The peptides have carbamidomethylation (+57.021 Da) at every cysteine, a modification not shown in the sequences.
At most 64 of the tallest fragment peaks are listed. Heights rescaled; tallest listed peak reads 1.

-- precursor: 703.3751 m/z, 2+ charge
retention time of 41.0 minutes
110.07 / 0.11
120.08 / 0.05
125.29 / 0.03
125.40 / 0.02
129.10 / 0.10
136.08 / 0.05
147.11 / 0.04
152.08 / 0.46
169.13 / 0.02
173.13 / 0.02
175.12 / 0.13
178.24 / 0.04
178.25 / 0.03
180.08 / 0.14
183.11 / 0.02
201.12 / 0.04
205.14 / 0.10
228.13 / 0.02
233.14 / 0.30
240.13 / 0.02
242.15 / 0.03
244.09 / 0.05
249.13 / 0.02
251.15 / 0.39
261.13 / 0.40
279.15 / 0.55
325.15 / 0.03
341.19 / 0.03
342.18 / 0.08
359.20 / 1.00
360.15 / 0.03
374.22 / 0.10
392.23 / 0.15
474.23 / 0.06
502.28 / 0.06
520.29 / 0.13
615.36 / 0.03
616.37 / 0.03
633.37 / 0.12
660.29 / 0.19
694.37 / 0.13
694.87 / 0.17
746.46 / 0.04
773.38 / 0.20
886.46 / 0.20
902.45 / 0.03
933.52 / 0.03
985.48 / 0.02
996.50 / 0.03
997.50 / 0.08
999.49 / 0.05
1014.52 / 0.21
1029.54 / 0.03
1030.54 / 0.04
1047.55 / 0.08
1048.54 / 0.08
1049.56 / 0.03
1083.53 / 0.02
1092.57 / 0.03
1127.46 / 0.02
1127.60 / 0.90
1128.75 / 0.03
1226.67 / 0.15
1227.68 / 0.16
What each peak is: 175.12: y1 +R | 359.20: y3 +PS | 474.23: y4 +D | 660.29: y6 +GE | 773.38: y7 +L | 886.46: y8 +L | 1014.52: y9 +Q | 1127.60: y10 +L | 1226.67: y11 +V | 180.08: b1 +[+42.0106]-H | 279.15: b2 +V | 392.23: b3 +L | 520.29: b4 +Q | 633.37: b5 +L | 746.46: b6 +L | 1047.55: b9 +GED | 341.19: y3-H2O | 342.18: y3-NH3 | 996.50: y9-H2O | 997.50: y9-NH3 | 261.13: b2-H2O | 374.22: b3-H2O | 502.28: b4-H2O | 615.36: b5-H2O | 1029.54: b9-H2O | 152.08: a1 | 251.15: a2 | 694.37: prec-H2O(2+) | 242.15: int(LQ) | 110.07: immonium H | 694.87: prec-H2O(2+) iso1 | 1030.54: b9-H2O iso1 | 1048.54: b9 iso1 | 1227.68: y11 iso1
Top candidate: [+42.0106]-HVLQLLGEDPSR
ID confidence: 0.85
Share of listed intensity explained: 83%; Bonds covered: 9 of 11; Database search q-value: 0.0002; Organism: Prevotella intermedia; Neutral mass: 1404.736 Da; Order taken from the database: G7-E8, P10-S11

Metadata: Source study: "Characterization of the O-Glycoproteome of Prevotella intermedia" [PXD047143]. Source species: Prevotella intermedia ATCC 25611 = DSM 20706. The sample: strain: ATCC 25611. The digesting enzyme was trypsin. Fragmentation by HCD; spectra measured on Orbitrap Fusion Lumos.